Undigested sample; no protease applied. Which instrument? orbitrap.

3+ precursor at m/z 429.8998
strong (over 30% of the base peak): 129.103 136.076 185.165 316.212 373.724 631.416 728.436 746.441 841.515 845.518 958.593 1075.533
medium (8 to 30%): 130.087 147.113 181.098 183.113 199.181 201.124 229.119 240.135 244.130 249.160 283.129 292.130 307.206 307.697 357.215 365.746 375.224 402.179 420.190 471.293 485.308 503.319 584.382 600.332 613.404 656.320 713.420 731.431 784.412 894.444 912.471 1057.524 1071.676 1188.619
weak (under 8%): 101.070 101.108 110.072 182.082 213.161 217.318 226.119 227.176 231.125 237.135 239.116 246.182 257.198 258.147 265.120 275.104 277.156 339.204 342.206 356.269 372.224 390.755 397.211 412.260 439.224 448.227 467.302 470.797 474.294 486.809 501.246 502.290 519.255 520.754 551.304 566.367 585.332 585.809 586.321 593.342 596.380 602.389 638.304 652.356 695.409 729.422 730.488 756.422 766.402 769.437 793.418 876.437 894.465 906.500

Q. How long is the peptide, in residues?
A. Residues: 10.

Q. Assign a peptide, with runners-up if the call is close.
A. VLYQKHVHTY
Reliability: confident, 99%

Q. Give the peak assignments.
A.
101.07	imm Q
101.11	imm K
110.07	imm H
136.08	imm Y
182.08	y1
185.17	a2
213.16	b2
265.12	y2-H2O
283.13	y2
402.18	y3-H2O
420.19	y3
448.23	y7-NH3^2
501.25	y4-H2O
519.26	y4
585.81	y9-H2O^2
638.30	y5-H2O
656.32	y5
766.40	y6-H2O
769.44	b6
784.41	y6
894.47	y7-H2O
912.47	y7
1057.52	y8-H2O
1075.53	y8
1188.62	y9

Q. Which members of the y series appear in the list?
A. y1, y2, y3, y4, y5, y6, y7, y8 and y9.